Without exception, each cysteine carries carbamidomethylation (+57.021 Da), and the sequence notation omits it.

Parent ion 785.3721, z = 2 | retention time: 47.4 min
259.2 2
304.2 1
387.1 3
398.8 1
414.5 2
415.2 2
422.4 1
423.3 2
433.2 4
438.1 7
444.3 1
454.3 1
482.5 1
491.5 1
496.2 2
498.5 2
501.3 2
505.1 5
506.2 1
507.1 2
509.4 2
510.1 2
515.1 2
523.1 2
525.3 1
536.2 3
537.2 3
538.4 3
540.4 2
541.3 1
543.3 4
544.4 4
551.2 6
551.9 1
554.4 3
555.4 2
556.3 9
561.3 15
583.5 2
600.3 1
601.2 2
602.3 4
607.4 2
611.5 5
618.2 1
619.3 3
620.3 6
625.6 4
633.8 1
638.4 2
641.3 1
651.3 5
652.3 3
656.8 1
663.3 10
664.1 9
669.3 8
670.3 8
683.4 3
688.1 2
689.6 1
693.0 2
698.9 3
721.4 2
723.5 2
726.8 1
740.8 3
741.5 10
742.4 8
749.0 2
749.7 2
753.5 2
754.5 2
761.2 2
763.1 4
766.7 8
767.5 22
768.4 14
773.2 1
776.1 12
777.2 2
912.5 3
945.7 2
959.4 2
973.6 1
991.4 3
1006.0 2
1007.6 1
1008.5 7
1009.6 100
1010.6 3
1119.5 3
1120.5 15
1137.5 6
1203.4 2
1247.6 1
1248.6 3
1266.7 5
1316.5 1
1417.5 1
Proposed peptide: FGVEQPEGDEDLTK(+6) 99%
PTMs: a heavy SILAC label on K14
Theoretical neutral mass: 1568.7302 Da
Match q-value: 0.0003
Interpreted peaks: y9 (1009.6); b5 (561.3); y10-NH3 (1120.5); p-H2O^2 (776.1); y11 (1266.7); y5 (611.5); b5-H2O (543.3); b4 (433.2); y9 13C (1010.6); y11-H2O (1248.6); y8 (912.5); y12^2 (683.4); b4-H2O (415.2)

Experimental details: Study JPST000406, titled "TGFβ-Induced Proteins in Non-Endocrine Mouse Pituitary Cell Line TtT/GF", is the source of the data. The sample comes from Mus musculus. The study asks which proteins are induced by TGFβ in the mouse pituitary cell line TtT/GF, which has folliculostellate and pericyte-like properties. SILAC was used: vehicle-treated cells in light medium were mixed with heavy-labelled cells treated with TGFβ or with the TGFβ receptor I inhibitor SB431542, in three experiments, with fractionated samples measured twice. Conditions of this sample: strain: TtT/GF; material: cultured cells; silac mix: vehicle (light) and SB431542 TGFβ receptor I inhibitor (heavy); fraction: fraction 1. Cleavage enzyme: trypsin. The data come from LTQ Orbitrap. Fragment m/z values are accurate only to about 0.5.